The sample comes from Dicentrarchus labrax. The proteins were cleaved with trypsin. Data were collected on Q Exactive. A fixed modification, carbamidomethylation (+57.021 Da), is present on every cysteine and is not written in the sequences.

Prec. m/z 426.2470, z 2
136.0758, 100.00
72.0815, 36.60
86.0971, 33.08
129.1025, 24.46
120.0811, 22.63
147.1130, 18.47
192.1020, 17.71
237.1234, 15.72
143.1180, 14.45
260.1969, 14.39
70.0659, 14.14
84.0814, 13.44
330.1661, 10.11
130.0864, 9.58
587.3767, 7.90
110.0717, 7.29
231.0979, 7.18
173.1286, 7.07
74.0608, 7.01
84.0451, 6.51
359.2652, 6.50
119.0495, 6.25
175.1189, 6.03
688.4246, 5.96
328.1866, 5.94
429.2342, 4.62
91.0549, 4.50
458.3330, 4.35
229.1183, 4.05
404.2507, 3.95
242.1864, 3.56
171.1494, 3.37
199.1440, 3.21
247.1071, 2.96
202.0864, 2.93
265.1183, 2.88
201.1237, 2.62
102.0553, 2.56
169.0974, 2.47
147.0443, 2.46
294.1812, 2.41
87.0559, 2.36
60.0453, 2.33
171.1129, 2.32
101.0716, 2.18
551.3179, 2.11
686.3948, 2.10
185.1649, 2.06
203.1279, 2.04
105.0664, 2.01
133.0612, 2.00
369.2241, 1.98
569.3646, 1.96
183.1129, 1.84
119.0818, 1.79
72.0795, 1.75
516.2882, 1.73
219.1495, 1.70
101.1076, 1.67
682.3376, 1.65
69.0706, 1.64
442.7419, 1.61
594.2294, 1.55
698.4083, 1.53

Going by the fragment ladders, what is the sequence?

With a charge of 2+, the precursor at m/z 426.2470 amounts to 850.479 Da as a neutral molecule.

y series | from C-terminus | start H2O + H+ (19.018):
y1 147.1130: +128.0952 = K
y2 260.1969: +113.0839 = L/I
y3 359.2652: +99.0683 = V
y4 458.3330: +99.0678 = V
y5 587.3767: +129.0437 = E
y6 688.4246: +101.0479 = T
Last y ion to whole peptide (MH+): 163.06 = Y

The match is the peptide YTEVVLK. Its calculated mass is 850.480 Da. Note that the steps do not separate L from I.

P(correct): 0.99
Labelled peaks: y1 +K (147.11), y2 +L (260.20), y3 +V (359.27), y4 +V (458.33), y5 +E (587.38), y6 +T (688.42), b2 +YT (265.12), y1-18 (129.10), y1-17 (130.09), y2-18 (242.19), y5-18 (569.36), b2-18 (247.11), a2 (237.12), int. VV-28 (171.15), int. VV (199.14), int. EV-28 (201.12), int. EV (229.12), int. TE (231.10), int. EVV (328.19), int. TEV (330.17), int. TEVV (429.23), Imm-V (72.08), Imm-T (74.06), Imm-E-18 (84.05), Imm-K-17 (84.08), Imm-L/I (86.10), Imm-K (101.11), Imm-E (102.06), Imm-Y (136.08)